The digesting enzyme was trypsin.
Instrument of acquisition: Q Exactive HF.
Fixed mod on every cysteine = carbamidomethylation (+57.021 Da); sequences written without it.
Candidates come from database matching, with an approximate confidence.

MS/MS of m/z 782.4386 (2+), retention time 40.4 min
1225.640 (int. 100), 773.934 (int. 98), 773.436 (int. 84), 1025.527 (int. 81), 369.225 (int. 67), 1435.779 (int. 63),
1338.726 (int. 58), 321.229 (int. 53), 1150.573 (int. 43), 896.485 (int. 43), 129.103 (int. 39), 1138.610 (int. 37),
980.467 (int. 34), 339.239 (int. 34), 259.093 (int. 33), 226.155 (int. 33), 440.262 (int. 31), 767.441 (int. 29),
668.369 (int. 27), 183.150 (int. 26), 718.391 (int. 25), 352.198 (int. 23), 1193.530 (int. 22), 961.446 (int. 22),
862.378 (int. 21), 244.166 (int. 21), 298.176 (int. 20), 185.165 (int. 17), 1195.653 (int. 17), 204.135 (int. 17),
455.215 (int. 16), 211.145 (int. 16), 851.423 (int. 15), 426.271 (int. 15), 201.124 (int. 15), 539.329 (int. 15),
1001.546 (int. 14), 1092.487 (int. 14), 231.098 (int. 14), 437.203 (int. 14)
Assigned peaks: 183.15 [internal PL-CO]; 201.12 [internal LS]; 211.15 [internal PL]; 226.16 [b2]; 231.10 [internal EE-CO]; 259.09 [internal EE]; 298.18 [internal PLS]; 321.23 [b3-H2O]; 339.24 [b3]; 352.20 [y3-NH3]; 369.23 [y3]; 426.27 [b4]; 440.26 [y4]; 539.33 [y5]; 668.37 [y6]; 718.39 [y13^2]; 767.44 [y7]; 773.44 [p-H2O^2]; 773.93 [p-NH3^2]; 896.49 [y8]; 1025.53 [y9]; 1138.61 [y10]; 1195.65 [b11]; 1225.64 [y11]; 1338.73 [y12]; 1435.78 [y13]
Possible identities:
1. KPLSLEEVEVAPPR (prob. 99%)
Monoisotopic mass: 1562.8668 Da
Precursor error: -2.7 ppm
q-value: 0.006
Specificity: one end was not made by the enzyme